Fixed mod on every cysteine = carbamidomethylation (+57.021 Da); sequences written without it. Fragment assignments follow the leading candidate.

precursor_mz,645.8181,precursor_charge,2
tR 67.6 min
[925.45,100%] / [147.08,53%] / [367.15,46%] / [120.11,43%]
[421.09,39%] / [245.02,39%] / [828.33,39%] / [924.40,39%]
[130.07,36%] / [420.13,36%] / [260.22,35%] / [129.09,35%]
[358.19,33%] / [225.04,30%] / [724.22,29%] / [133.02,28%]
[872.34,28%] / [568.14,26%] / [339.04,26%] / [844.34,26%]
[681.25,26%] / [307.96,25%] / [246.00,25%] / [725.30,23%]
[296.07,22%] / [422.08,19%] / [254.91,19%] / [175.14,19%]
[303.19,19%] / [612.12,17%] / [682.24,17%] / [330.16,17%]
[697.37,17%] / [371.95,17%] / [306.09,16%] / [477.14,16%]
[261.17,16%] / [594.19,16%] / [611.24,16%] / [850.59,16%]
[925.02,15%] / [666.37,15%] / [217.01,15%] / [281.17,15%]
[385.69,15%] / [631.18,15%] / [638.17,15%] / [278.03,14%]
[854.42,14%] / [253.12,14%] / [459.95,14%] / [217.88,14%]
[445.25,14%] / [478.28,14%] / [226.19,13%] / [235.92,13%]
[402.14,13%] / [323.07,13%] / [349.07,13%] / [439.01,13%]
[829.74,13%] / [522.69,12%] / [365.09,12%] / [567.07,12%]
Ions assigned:
mz,ion
147.08,y1 +K
260.22,y2 +I
420.13,y3 +C
567.07,y4 +F
924.40,y7 +PFL
367.15,b3 +(carb)-ADH
611.24,b5 +PF
724.22,b6 +L
129.09,y1-H2O
402.14,y3-H2O
349.07,b3-H2O
339.04,a3
120.11,imm. F
Proposed sequence: (carb)-ADHPFLFCIK [medium]

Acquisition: The proteins had been digested by trypsin. Fragmentation by HCD. Fragment tolerance: 0.5 m/z.